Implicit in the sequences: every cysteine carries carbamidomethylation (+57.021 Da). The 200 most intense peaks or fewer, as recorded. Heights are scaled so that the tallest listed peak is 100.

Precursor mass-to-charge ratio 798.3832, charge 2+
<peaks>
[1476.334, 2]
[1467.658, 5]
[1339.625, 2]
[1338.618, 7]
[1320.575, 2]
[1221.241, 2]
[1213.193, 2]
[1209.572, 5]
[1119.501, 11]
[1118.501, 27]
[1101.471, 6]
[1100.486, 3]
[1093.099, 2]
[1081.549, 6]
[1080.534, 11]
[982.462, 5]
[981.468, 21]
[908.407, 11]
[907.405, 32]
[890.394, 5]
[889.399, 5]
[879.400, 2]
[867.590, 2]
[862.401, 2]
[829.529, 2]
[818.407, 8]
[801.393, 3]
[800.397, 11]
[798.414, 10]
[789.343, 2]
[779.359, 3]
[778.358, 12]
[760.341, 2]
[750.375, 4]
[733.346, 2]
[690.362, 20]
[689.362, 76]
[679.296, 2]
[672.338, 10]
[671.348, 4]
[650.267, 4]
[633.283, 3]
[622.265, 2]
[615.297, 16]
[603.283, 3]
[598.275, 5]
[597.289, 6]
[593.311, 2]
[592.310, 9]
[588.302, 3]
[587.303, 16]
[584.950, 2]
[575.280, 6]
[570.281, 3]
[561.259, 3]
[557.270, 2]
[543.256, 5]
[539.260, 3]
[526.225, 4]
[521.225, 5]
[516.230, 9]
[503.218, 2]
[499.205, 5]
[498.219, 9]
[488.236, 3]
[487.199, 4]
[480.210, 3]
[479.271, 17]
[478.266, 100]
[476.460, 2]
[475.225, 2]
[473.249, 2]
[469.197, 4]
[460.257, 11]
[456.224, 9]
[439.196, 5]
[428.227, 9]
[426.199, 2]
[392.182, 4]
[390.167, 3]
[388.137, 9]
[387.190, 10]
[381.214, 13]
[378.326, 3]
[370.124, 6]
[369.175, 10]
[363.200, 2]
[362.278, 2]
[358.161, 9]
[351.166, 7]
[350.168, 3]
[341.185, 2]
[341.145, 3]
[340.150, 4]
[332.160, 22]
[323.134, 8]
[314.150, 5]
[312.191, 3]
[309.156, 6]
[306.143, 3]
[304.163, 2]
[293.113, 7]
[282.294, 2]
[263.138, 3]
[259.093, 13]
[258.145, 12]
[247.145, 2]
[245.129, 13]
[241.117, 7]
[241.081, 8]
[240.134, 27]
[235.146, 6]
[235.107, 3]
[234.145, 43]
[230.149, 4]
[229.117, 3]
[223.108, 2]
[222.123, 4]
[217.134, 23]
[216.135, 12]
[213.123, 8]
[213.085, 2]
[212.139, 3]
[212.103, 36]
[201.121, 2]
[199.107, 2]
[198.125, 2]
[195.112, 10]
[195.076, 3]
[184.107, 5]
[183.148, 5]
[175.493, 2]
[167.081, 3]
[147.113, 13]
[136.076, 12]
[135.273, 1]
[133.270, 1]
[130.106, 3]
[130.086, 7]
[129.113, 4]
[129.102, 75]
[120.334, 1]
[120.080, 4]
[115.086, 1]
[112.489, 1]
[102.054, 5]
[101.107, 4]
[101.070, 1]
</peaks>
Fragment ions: 101.107 a1+, 102.054 immonium E, 120.080 immonium F, 129.102 y1-H2O+, 130.086 y1-NH3+, 130.106 y1-H2O+ iso1, 136.076 immonium Y, 147.113 y1+, 184.107 internal PN-CO, 201.121 internal EV-CO, 212.103 internal PN, 216.135 y2-H2O+, 217.134 internal PF-CO, 229.117 internal EV, 230.149 a2+, 234.145 y2+, 235.107 internal FS, 235.146 internal VY-CO, 240.134 b2-H2O+, 241.081 internal EE-H2O, 241.117 b2-NH3+, 245.129 internal PF, 258.145 b2+, 259.093 internal EE, 263.138 internal VY, 293.113 internal YE, 309.156 internal PNP, 314.150 internal PFS-H2O, 323.134 internal EPN-H2O, 332.160 internal PFS, 340.150 internal EEV-H2O, 341.145 internal EPN, 358.161 internal EEV, 363.200 y3-H2O+, 369.175 b3-H2O+, 370.124 internal EEE-H2O, 381.214 y3+, 387.190 b3+, 388.137 internal EEE, 390.167 internal YEP, 392.182 internal EVY, 456.224 internal PNPF, 460.257 y4-H2O+, 478.266 y4+, 479.271 y4+ iso1, 488.236 a4+, 498.219 b4-H2O+, 499.205 b4-NH3+, 516.230 b4+, 521.225 internal EEVY, 543.256 internal PNPFS, 575.280 y5-NH3+, 587.303 a5+, 588.302 a5+ iso1, 592.310 y5+, 593.311 y5+ iso1, 597.289 b5-H2O+, 598.275 b5-NH3+, 615.297 b5+, 671.348 y6-H2O+, 672.338 y6-NH3+, 689.362 y6+, 690.362 y6+ iso1, 778.358 b6+, 779.359 b6+ iso1, 800.397 y7-H2O+, 801.393 y7-H2O+ iso1, 818.407 y7+, 889.399 b7-H2O+, 890.394 b7-H2O+ iso1, 907.405 b7+, 908.407 b7+ iso1, 981.468 y8+, 1080.534 y9+, 1100.486 b9-H2O+, 1101.471 b9-NH3+, 1118.501 b9+, 1119.501 b9+ iso1, 1209.572 y10+, 1338.618 y11+, 1339.625 y11+ iso1, 1467.658 y12+
Proposed sequence: KEEEVYEPNPFSK
Match probability: 99%
Mods: none | Calculated monoisotopic mass: 1594.7515 Da | Error: +0.2 ppm | Matched intensity: 83% | Bond coverage: 12 of 12 | Precursor neutral mass: 1594.752 Da

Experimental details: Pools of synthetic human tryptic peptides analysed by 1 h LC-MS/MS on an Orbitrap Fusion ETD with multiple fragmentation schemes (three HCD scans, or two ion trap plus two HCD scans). Note that fragmentation was by HCD. The peptides are synthetic standards.